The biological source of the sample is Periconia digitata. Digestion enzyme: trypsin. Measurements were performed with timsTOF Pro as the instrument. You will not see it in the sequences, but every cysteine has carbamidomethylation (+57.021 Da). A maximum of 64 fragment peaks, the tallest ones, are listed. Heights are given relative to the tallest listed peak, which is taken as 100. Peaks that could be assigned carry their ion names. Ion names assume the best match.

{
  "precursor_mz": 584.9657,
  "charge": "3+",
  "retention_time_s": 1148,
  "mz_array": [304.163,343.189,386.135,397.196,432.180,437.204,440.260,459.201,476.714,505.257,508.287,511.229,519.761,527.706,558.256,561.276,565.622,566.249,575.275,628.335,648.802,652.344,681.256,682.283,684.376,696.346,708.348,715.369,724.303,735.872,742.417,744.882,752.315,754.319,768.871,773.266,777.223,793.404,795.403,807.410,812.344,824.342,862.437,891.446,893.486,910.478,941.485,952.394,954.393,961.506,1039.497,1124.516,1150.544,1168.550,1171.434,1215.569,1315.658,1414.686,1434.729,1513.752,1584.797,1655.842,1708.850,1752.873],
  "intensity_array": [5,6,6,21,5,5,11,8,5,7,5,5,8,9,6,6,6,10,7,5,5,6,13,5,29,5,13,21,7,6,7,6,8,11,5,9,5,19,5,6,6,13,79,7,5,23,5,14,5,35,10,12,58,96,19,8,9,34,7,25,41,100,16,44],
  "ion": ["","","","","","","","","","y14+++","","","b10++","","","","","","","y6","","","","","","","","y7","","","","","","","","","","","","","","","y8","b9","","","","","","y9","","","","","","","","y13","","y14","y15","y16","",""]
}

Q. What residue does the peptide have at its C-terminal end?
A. Arginine, R.

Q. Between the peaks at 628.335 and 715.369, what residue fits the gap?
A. Gap: 87.034 | Match: serine (S) | Residue mass: 87.032

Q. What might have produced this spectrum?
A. PAAVTSQHVFSADAPVR
Reliability: 0.99